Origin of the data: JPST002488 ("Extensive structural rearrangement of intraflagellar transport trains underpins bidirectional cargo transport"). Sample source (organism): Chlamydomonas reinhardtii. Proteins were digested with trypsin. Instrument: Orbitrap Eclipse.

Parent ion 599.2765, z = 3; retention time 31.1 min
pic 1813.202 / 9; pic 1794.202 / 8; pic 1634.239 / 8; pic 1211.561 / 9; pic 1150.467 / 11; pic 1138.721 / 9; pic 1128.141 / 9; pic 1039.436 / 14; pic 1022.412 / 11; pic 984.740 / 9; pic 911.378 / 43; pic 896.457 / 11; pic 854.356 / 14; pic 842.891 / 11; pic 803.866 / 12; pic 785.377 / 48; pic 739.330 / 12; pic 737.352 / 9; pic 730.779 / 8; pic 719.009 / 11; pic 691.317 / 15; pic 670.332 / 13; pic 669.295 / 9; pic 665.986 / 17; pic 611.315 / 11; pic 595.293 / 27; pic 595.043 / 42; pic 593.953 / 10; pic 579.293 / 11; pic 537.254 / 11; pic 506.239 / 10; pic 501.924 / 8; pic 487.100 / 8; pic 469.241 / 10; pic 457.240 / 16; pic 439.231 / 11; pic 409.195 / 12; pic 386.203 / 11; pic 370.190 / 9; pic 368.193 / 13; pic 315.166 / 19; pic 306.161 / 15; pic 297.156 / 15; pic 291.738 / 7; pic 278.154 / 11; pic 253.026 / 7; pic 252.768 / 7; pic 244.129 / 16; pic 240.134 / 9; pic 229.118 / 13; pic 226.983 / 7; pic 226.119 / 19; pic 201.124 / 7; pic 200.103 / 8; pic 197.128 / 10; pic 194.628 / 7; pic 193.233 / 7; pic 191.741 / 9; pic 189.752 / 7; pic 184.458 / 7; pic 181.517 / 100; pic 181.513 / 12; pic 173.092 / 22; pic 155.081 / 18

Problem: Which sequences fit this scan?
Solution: ATAAAATAQQGDAMQMMK (99%)

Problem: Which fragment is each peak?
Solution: 155.081 (b2-H2O+), 173.092 (b2+), 226.119 (b3-H2O+), 244.129 (b3+), 278.154 (y2+), 297.156 (b4-H2O+), 315.166 (b4+), 368.193 (b5-H2O+), 386.203 (b5+), 409.195 (y3+), 439.231 (b6-H2O+), 457.240 (b6+), 537.254 (y4+), 611.315 (b8-H2O+), 739.330 (y6+), 854.356 (y7+), 911.378 (y8+), 1022.412 (y9-NH3+), 1039.436 (y9+), 1150.467 (y10-NH3+)

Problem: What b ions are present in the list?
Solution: b2, b3, b4, b5 and b6.

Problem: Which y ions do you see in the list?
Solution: y2, y3, y4, y6, y7, y8 and y9.

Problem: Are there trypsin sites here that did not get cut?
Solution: None were missed.

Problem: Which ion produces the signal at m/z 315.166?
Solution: Identity of m/z 315.166: b4+ - the first 4 residues (ATAA), charge 1+.